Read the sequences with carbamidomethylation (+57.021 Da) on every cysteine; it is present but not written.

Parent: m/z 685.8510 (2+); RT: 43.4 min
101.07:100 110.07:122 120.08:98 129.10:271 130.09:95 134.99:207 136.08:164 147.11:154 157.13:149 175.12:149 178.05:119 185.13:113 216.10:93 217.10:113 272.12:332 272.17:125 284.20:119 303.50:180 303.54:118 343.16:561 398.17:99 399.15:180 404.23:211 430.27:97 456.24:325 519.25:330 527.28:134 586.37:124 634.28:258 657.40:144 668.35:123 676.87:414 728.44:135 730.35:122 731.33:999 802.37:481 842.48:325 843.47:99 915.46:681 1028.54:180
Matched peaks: 175.12: y1+, 404.23: y4+, 519.25: y5+, 634.28: y6+, 731.33: y7+, 802.37: y8+, 915.46: y9+, 1028.54: y10+, 272.12: b3+, 343.16: b4+, 456.24: b5+, 157.13: internal AI-CO, 185.13: internal AI, 284.20: internal VAI, 399.15: internal APN[Deamidated]D
Plausible peptides:
1. GDVAILAPN[Deamidated]DGTAR	99%
Formula: C57H95N17O22
Matched intensity: 57%
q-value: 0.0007
From protein: Sugar ABC transporter substrate-binding protein (chvE, A0ABT6TLF7)
Position in protein: 246-259
Observed mass: 1369.687 Da
Residues the ladder does not order: G1-V3, G11-A13

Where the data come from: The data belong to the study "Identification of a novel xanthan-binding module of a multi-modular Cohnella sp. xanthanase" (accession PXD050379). organism=Cohnella sp. Sample conditions: strain: 56 VKM B-36720; genome: JAZDQE000000000; material: culture supernatant (secretome); extract: in-gel tryptic digest. The peptides result from digestion with trypsin. Acquisition: HCD on Q Exactive HF.